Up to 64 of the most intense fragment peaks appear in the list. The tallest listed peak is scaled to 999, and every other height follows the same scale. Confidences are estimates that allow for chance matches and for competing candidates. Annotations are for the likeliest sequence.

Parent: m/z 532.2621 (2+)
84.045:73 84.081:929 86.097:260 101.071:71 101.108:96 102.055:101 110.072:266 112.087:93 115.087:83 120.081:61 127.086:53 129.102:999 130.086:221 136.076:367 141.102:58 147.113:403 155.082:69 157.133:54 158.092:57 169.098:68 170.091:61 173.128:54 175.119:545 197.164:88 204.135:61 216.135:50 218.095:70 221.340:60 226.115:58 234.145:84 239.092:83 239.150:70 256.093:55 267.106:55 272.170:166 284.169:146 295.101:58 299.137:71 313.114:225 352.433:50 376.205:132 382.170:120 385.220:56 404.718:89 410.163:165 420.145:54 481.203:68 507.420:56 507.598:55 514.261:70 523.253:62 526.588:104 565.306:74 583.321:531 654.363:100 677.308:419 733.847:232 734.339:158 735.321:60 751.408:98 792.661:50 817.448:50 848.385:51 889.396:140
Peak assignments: 147.11 y1 | 284.17 y2 | 385.22 y3 | 583.32 y5 | 654.36 y6 | 751.41 y7 | 376.21 y7 2+ | 404.72 y8 2+ | 256.09 b3 | 313.11 b4 | 410.16 b5 | 481.20 b6 | 129.10 y1-H2O | 130.09 y1-NH3 | 565.31 y5-H2O | 295.10 b4-H2O | 84.05 a1 | 382.17 a5 | 523.25 prec-H2O 2+ | 84.08 K-NH3 immonium | 101.07 Q immonium | 101.11 K immonium | 110.07 H immonium
Assignment: (-17.03)-QGSGPAPTTHK
P(correct): 99%
Alternative assignments: none
Molecular formula: C45H70N14O16
Calculated mass: 1062.5094 Da
Mass error: +0.2 ppm
Share of listed intensity explained: 53%

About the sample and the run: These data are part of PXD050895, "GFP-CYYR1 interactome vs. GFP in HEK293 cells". Taxonomy: Homo sapiens. The study asks which proteins interact with the previously uncharacterised protein CYYR1. HEK293 cells were transfected with GFP-CYYR1 or GFP alone, and lysates were purified on GFP-Trap resin and compared by label-free quantitative proteomics, with five biological replicates per condition. Sample details: strain: HEK293; material: cell lysate; extract: GFP-Trap affinity pull-down. Proteins were subjected to digestion with trypsin. Precursors were fragmented using HCD; instrument: Q Exactive HF-X.